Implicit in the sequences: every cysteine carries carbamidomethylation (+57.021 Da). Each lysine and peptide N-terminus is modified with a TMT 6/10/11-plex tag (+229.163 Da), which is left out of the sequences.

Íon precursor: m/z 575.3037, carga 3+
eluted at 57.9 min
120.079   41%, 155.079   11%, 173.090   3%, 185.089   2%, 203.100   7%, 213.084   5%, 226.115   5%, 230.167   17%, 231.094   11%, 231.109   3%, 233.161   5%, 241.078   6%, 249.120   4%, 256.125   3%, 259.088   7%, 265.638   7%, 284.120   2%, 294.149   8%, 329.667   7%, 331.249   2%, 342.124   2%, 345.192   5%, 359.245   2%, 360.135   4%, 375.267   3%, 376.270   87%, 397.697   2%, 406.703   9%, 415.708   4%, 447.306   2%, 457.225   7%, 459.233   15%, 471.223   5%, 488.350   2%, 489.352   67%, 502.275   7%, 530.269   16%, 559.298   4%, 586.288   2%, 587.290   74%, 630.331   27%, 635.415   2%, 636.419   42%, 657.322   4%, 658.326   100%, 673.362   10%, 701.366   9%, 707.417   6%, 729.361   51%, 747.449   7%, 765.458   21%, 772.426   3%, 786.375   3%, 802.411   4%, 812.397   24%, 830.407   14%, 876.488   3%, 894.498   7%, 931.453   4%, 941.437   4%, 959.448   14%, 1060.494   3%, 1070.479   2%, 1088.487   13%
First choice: DNAGAATEEFIK (99%)
Modifications: only the fixed ones; Elemental formula: C70[13C]8H124N16[15N]2O25; Theoretical neutral mass: 1722.9194 Da; Precursor error: -17.5 ppm; Share of listed intensity explained: 87%; Bond coverage: 11 of 11; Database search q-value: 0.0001; From protein: Fructose-bisphosphate aldolase C (Aldoc, P05063); Neutral mass: 1722.889 Da; Residues whose order the peaks leave open: none
What each peak is:
* 376.270 = y1
* 489.352 = y2
* 636.419 = y3
* 765.458 = y4
* 894.498 = y5
* 345.192 = b1
* 459.233 = b2
* 530.269 = b3
* 587.290 = b4
* 658.326 = b5
* 729.361 = b6
* 830.407 = b7
* 959.448 = b8
* 1088.487 = b9
* 359.245 = y1-NH3
* 747.449 = y4-H2O
* 876.488 = y5-H2O
* 812.397 = b7-H2O
* 941.437 = b8-H2O
* 1070.479 = b9-H2O
* 502.275 = a3
* 559.298 = a4
* 630.331 = a5
* 701.366 = a6
* 802.411 = a7
* 931.453 = a8
* 1060.494 = a9
* 155.079 = internal AT-H2O
* 173.090 = internal AT
* 203.100 = internal TE-CO
* 213.084 = internal TE-H2O
* 231.094 = internal TE
* 241.078 = internal EE-H2O
* 259.088 = internal EE
* 342.124 = internal TEE-H2O
* 360.135 = internal TEE
* 120.079 = Imm-F
* 230.167 = cleaved tag

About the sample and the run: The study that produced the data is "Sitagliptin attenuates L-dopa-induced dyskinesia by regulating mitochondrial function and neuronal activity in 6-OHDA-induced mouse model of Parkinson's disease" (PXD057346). Organism of origin: Mus musculus. Conditions of this sample: run type: fraction series; material: striatum; mixed conditions: vehicle + L-dopa and sitagliptin + L-dopa; fraction: fraction 01. Protease used: trypsin. MS instrument: Orbitrap Exploris 240 | fragmentation: HCD.